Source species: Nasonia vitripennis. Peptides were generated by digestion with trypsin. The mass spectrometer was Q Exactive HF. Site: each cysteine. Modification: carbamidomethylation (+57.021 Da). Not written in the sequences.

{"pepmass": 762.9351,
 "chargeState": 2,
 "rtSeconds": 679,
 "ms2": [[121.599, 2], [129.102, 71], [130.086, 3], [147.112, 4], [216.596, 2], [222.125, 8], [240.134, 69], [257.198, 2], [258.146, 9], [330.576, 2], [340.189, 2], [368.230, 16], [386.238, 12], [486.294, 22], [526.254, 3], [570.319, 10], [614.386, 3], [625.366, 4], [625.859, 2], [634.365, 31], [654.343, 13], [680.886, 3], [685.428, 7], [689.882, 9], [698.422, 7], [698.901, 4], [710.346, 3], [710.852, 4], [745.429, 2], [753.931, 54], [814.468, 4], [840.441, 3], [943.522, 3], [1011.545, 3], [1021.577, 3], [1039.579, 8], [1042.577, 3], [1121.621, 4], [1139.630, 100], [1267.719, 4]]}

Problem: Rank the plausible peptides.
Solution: EKKPVEEAKPLEK, almost certain, 99%

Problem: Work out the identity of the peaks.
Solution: 1139.630 is y10, 129.102 is y1-H2O, 240.134 is b2-H2O, 753.931 is p-H2O²⁺, 634.365 is y11²⁺, 486.294 is y4, 368.230 is b3-H2O, 654.343 is internal PVEEAK, 386.238 is b3, 570.319 is y10²⁺, 258.146 is b2, 689.882 is b12²⁺, 1039.579 is b9, 698.422 is y12²⁺, 685.428 is y6, 1267.719 is y11, 1121.621 is y10-H2O, 625.366 is b11²⁺, 147.112 is y1, 814.468 is y7, 943.522 is y8, 1021.577 is b9-H2O, 840.441 is b7, 614.386 is y5, 1042.577 is y9, 526.254 is internal PVEEA, 680.886 is b12-H2O²⁺, 130.086 is y1-NH3, 257.198 is internal KK, 625.859 is y11-NH3²⁺, 340.189 is internal PLE

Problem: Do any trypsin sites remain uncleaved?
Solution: Total missed: 1 (after K2).

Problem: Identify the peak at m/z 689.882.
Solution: m/z 689.882 is due to b12²⁺, that is, the first 12 residues (EKKPVEEAKPLE), charge 2+.

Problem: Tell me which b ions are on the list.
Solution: b2, b3, b7, b9, b11 and b12.

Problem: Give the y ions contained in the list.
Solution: y1, y4, y5, y6, y7, y8, y9, y10, y11 and y12.